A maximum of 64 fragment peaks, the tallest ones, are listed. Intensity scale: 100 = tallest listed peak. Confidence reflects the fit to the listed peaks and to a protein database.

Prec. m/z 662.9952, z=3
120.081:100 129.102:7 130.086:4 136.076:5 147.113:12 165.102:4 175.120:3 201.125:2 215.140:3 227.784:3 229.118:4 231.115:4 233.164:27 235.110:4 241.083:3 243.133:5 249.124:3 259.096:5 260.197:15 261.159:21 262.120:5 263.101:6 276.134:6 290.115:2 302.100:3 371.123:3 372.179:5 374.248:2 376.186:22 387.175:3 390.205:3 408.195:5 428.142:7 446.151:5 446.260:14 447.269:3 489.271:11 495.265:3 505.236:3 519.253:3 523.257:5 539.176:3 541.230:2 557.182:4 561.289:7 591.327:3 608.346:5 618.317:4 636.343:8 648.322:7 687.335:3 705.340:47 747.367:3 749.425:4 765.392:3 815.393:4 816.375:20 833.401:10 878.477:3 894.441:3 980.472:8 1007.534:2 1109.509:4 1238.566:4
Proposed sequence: LFLDFLEEFQGSDGEIK - 99%
Theoretical neutral mass: 1985.9622 Da
Precursor error: +0.8 ppm
Matched intensity: 82%
Backbone bonds with an ion: 14 of 16
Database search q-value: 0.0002
From protein: DNA replication licensing factor MCM6 (Mcm6, P97311)
Species: Mus musculus
Neutral mass: 1985.964 Da
Interpreted peaks: [(147.113, "y1"), (260.197, "y2"), (446.260, "y4"), (561.289, "y5"), (648.322, "y6"), (705.340, "y7"), (833.401, "y8"), (980.472, "y9"), (1109.509, "y10"), (1238.566, "y11"), (261.159, "b2"), (374.248, "b3"), (489.271, "b4"), (636.343, "b5"), (749.425, "b6"), (878.477, "b7"), (129.102, "y1-H2O"), (130.086, "y1-NH3"), (687.335, "y7-H2O"), (815.393, "y8-H2O"), (816.375, "y8-NH3"), (408.195, "y8-H2O++"), (233.164, "a2"), (608.346, "a5"), (201.125, "int(LD-CO)"), (215.140, "int(LE-CO)"), (229.118, "int(LD)"), (235.110, "int(DF-CO)"), (243.133, "int(LE)"), (263.101, "int(DF)"), (276.134, "int(FQ)"), (302.100, "int(DGE)"), (372.179, "int(LEE)"), (376.186, "int(FLD)"), (390.205, "int(FLE)"), (523.257, "int(FLDF)"), (120.081, "imm F")]

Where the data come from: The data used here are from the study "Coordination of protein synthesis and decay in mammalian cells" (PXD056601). Sample species: Mus musculus. Digestion: trypsin. How were the spectra acquired? On Orbitrap Exploris 480, using HCD.